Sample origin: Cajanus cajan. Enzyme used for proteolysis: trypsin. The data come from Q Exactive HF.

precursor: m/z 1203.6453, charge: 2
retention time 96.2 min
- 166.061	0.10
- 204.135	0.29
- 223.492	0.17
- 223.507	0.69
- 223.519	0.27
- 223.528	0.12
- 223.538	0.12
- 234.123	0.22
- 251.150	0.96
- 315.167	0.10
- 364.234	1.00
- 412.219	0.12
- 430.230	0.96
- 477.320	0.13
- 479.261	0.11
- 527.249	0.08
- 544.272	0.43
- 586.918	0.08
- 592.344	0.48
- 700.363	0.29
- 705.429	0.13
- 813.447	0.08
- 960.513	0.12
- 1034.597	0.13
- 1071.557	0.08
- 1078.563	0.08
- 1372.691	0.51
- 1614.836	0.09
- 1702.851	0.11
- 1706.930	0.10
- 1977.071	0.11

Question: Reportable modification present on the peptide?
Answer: Negative.

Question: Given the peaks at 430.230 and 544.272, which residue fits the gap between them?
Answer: The step is 114.042; asparagine (N) has residue mass 114.043 and matches it.

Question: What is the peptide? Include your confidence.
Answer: LHLIDLSNKPEWFLGVNPEGK
Confidence: secure, 99%

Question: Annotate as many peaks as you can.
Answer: 364.234 [b3], 430.230 [y4], 251.150 [b2], 1372.691 [y12], 592.344 [b5], 544.272 [y5], 204.135 [y2], 700.363 [y7], 705.429 [b6], 1034.597 [b9], 477.320 [b4], 412.219 [y4-H2O], 960.513 [y9], 479.261 [HLID internal], 1977.071 [b17], 315.167 [y3-H2O], 1706.930 [b14], 1614.836 [y14], 813.447 [y8], 527.249 [y5-NH3]